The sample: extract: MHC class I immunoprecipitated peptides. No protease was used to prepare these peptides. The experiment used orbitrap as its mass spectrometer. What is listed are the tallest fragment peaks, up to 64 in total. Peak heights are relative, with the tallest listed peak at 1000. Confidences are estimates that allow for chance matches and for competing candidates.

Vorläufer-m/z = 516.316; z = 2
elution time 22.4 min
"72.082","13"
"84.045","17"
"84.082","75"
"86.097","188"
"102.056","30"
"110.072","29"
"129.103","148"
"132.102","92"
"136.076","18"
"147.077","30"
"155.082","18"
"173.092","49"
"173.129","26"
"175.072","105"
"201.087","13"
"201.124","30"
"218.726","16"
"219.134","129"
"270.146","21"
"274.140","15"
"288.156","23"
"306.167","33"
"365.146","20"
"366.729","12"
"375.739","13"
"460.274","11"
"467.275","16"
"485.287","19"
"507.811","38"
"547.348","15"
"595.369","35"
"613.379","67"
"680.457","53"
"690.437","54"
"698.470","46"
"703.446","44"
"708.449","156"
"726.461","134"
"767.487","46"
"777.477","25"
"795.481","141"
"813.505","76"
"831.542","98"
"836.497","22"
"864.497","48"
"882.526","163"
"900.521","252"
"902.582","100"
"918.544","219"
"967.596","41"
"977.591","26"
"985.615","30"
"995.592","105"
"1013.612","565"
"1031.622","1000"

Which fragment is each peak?
84.045 = E-18 immonium | 84.082 = K-17 immonium | 86.097 = L/I immonium | 102.056 = a1 | 132.102 = y1 | 147.077 = int SS-28 | 173.092 = a2 | 175.072 = int SS | 201.087 = b2 | 201.124 = y2-18 | 219.134 = y2 | 288.156 = y3-18 | 306.167 = y3 | 467.275 = b4-18 | 485.287 = b4 | 547.348 = y5 | 595.369 = b5-18 | 613.379 = b5 | 698.470 = a6 | 703.446 = y6 | 708.449 = b6-18 | 726.461 = b6 | 795.481 = b7-18 | 813.505 = b7 | 831.542 = y7 | 882.526 = b8-18 | 900.521 = b8 | 902.582 = y8 | 1031.622 = p

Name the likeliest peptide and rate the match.
EAKRKISSL [99%]